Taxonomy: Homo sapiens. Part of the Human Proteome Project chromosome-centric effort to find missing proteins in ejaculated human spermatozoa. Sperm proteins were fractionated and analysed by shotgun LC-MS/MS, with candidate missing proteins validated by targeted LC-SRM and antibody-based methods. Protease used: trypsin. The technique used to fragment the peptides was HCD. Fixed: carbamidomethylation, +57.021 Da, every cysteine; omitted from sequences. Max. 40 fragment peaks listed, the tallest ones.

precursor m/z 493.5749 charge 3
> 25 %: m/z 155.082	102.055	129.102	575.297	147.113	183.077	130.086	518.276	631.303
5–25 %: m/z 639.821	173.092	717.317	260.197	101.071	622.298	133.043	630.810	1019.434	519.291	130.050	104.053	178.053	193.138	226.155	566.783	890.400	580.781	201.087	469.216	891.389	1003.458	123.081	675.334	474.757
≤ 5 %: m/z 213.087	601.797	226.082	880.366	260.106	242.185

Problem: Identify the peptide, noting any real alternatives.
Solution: EAENSRLCMQIK [99%]

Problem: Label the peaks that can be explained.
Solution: a1 at 102.06, y1-H2O at 129.10, y9++ at 575.30, y1 at 147.11, b2-H2O at 183.08, y1-NH3 at 130.09, y8++ at 518.28, y10-NH3++ at 631.30, y10++ at 639.82, a2 at 173.09, y2 at 260.20, imm. Q at 101.07, imm. C(cam) at 133.04, y10-H2O++ at 630.81, y4 at 519.29, imm. M at 104.05, y9-NH3++ at 566.78, b2 at 201.09, y11++ at 675.33, y7++ at 474.76, internal MQ at 260.11, y2-H2O at 242.19

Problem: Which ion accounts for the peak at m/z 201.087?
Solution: What appears at m/z 201.087 is b2, namely the first 2 residues (EA), charge 1+.